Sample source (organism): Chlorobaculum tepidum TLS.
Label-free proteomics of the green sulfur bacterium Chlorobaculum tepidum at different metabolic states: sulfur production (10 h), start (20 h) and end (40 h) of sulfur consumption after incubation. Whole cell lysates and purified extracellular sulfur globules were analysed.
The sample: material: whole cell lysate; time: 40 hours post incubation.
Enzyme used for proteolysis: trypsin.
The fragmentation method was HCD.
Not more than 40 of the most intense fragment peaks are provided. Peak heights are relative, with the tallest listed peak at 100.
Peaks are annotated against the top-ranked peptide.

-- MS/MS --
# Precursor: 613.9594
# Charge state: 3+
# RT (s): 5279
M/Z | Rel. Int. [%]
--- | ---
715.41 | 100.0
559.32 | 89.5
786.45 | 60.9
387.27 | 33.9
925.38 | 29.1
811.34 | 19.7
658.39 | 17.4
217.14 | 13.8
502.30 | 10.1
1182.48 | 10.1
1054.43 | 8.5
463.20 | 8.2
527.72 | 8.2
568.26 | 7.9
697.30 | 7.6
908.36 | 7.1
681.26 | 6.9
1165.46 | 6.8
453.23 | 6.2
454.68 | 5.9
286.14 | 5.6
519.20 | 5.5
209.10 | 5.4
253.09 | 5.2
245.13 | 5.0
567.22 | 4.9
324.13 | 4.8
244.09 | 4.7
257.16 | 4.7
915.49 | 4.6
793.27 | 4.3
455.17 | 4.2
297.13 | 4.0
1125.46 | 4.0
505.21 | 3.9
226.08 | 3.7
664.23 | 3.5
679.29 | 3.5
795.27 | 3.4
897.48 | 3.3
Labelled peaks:
209.10  internal AH
217.14  a2
226.08  internal EN-H2O
244.09  internal EN
245.13  b2
253.09  internal HD
257.16  y2-NH3
286.14  internal GDL
324.13  internal AHD
387.27  y3
453.23  b4
454.68  b8-NH3++
455.17  internal MAHD
463.20  b8++
502.30  y4
519.20  b9-NH3++
527.72  b9++
559.32  y5
568.26  b5
658.39  y6
679.29  b6-H2O
697.30  b6
715.41  y7
786.45  y8
811.34  b7
897.48  y9-H2O
908.36  b8-NH3
915.49  y9
925.38  b8
1054.43  b9
1125.46  b10
1165.46  b11-NH3
1182.48  b11
Possible sequences:
1. LMAHDENNEAGVGDLVR [99%]
Modifications: none; Formula: C75H122N24O28S; Calculated mass: 1838.8581 Da; Precursor mass error: -0.9 ppm; Bond coverage: 12 of 16; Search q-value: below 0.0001; Source protein: Small ribosomal subunit protein uS17 (rpsQ, Q8KAI1); Protein positions: 50-66; Neutral mass: 1838.856 Da; Order taken from the database: L1-M2, A3-H4, L15-R17